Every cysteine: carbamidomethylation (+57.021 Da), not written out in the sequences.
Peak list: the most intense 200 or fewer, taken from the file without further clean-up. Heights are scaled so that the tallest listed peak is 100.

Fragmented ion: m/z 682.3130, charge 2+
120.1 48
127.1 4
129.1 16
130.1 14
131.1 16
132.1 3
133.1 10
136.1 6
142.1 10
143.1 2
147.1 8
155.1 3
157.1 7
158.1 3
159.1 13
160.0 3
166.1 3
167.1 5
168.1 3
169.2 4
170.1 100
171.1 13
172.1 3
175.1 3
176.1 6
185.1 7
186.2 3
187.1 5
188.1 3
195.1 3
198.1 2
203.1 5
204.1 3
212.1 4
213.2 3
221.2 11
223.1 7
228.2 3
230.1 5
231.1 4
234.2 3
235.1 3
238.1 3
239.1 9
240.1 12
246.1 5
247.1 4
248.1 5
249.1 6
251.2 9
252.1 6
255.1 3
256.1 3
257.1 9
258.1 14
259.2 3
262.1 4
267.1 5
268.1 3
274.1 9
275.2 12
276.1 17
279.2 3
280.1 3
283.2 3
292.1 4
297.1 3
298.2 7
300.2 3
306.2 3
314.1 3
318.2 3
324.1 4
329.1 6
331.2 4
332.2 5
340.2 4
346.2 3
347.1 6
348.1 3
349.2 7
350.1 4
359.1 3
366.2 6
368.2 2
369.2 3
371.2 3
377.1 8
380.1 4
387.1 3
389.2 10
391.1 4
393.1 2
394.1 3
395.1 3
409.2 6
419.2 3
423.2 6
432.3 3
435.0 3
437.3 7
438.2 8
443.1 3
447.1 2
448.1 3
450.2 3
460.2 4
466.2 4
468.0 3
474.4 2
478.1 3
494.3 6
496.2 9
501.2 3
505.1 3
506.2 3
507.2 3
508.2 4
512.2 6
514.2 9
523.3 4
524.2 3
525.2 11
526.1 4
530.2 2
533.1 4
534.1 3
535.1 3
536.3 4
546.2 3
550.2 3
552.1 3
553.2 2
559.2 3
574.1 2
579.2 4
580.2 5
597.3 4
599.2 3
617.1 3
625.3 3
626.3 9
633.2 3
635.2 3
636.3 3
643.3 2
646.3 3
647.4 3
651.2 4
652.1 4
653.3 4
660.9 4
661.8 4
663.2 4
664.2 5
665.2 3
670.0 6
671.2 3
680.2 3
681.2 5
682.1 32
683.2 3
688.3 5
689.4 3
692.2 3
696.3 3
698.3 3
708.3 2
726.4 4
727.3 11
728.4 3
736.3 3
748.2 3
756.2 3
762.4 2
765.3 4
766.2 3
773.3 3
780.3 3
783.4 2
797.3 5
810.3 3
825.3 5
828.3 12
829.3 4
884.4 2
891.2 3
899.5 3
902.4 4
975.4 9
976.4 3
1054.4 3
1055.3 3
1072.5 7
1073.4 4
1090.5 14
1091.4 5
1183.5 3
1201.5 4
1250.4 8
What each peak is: 147.1: y1 +K | 275.2: y2 +Q | 438.2: y3 +Y | 525.2: y4 +S | 626.3: y5 +T | 727.3: y6 +T | 828.3: y7 +T | 975.4: y8 +F | 1090.5: y9 +D | 1250.4: y10 +C | 274.1: b2 +IC | 389.2: b3 +D | 536.3: b4 +F | 257.1: y2-H2O | 258.1: y2-NH3 | 810.3: y7-H2O | 120.1: Imm-F | 136.1: Imm-Y | 526.1: y4+i | 728.4: y6+i | 829.3: y7+i | 976.4: y8+i | 1091.4: y9+i
Ranking:
1) ICDFTTTSYQK (99%)
Chemical formula: C59H90N14O21S; Calculated monoisotopic mass: 1362.6126 Da; Bond coverage: 10 of 10; Neutral mass: 1362.611 Da

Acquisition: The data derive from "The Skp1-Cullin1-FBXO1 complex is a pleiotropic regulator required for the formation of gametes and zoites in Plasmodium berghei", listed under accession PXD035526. Species of origin: Plasmodium berghei anka. Sample details: strain: ANKA; extract: anti-HA co-immunoprecipitation. Fragments were measured at unit resolution, so match them within 0.5 m/z.